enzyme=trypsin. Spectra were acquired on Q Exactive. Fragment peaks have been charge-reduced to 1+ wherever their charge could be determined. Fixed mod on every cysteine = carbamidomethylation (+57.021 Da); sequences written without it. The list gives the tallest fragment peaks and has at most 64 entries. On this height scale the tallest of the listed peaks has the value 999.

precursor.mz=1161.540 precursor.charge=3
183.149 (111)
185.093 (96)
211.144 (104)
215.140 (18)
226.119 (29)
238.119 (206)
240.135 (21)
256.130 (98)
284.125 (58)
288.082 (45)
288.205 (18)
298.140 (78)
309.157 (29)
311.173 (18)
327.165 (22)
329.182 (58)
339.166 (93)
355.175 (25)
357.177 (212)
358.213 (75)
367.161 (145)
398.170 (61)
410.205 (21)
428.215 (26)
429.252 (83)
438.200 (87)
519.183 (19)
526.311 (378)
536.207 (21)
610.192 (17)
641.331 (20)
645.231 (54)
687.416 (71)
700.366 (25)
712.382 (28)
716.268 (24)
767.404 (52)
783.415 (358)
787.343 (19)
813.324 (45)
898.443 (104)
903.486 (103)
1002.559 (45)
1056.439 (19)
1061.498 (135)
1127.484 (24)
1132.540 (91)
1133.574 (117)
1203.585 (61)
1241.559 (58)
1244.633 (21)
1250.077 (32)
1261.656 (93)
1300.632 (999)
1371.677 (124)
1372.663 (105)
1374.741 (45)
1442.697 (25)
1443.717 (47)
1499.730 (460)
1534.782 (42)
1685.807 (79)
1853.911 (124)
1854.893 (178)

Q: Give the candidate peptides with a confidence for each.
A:
1. [+42.0106]-SAPSATPIFAPGENCSPAWGAAPAAYDAADTHLR: 99%

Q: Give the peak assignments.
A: y2 (288.205), y4 (526.311), y5 (641.331), y6 (712.382), y7 (783.415), y8 (898.443), y9 (1061.498), y10 (1132.540), y11 (1203.585), y12 (1300.632), y13 (1371.677), y14 (1442.697), y15 (1499.730), y16 (1685.807), y18 (1853.911), b3 (298.140), b8 (767.404), b4-H2O (367.161), b5-H2O (438.200), int PI-CO (183.149), int PS (185.093), int PI (211.144), int APG (226.119), int APS-H2O (238.119), int AAP (240.135), int APS (256.130), int PGE (284.125), int AAPA (311.173), int APSA (327.165), int PAW (355.175), int PSAT (357.177), int PIF (358.213), int PGEN (398.170), int PIFA (429.252), int PGENCS (645.231)

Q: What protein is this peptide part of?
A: Guanidinoacetate N-methyltransferase (GAMT, Q14353), residues 2 to 35.